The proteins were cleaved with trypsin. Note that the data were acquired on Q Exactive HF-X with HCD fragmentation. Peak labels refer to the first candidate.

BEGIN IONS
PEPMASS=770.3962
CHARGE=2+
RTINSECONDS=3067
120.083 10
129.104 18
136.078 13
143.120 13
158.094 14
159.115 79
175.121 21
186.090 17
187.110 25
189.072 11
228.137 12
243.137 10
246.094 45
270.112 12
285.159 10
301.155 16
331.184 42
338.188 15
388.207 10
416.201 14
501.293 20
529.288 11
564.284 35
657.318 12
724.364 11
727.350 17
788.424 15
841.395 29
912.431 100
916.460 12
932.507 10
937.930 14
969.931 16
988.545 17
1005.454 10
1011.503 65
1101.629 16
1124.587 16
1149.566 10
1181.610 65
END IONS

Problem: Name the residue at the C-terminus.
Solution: Arginine, R.

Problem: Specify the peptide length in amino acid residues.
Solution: Length: 14 residues.

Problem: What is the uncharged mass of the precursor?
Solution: A neutral mass of 1538.778 Da follows from (m/z − 1.00728) × 2.

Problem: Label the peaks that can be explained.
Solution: 136.078 imm. Y, 158.094 y1-NH3, 175.121 y1, 186.090 int. AN, 189.072 b2, 228.137 int. GGI, 246.094 b3, 285.159 int. VAN, 338.188 y2, 388.207 a5, 416.201 b5, 501.293 a6, 529.288 b6, 564.284 y4, 727.350 y5, 841.395 y6, 912.431 y7, 1011.503 y8, 1124.587 y9, 1181.610 y10

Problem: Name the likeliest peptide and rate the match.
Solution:
1) MGGIGLVANYPEYR, high, 99%

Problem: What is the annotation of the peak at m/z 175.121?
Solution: mz=175.121; ion=y1; description=the last residue (R), charge 1+

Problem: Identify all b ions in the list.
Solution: b2, b3, b5 and b6.